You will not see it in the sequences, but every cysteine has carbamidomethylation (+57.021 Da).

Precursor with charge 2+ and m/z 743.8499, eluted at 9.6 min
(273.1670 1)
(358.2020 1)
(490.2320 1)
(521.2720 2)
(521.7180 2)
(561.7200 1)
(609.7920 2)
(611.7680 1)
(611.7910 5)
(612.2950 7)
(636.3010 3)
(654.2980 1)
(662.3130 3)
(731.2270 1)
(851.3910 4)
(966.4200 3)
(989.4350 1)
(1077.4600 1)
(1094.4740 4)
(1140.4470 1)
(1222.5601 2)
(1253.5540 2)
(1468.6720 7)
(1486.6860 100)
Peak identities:
y8: 851.3910
y9 +D: 966.4200
y10 +Q: 1094.4740
y11 +K: 1222.5601
y11++: 611.7910
y12++ +T: 662.3130
b4: 521.2720
b5 +D: 636.3010
b10: 1140.4470
b11 +L: 1253.5540
y10-NH3: 1077.4600
b10-H2O++: 561.7200
prec: 1486.6860
y11++ iso1: 612.2950
Proposed sequence: YTKQDGECGTLSK [firm, 99%]
Modifications: only the fixed ones; Mass error: +5.6 ppm; Explained intensity: 89%; Bonds covered: 7 of 12; From protein: Filaggrin-2 (FLG2, Q5D862); Protein positions: 18-30; Species: Homo sapiens; Measured neutral mass: 1485.685 Da; Order not shown by the fragments: G6-T10, S12-K13

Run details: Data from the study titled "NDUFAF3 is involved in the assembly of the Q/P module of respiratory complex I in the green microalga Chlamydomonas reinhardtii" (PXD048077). The sample was sourced from Chlamydomonas reinhardtii. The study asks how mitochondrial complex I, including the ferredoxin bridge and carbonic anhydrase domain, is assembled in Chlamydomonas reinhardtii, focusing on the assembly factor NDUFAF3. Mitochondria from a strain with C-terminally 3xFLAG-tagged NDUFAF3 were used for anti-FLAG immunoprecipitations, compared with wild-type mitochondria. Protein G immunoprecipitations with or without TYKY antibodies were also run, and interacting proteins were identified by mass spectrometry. Sample conditions: material: purified mitochondria; extract: immunoprecipitation eluate. Digestion of the proteins employed trypsin. The instrument was Q Exactive.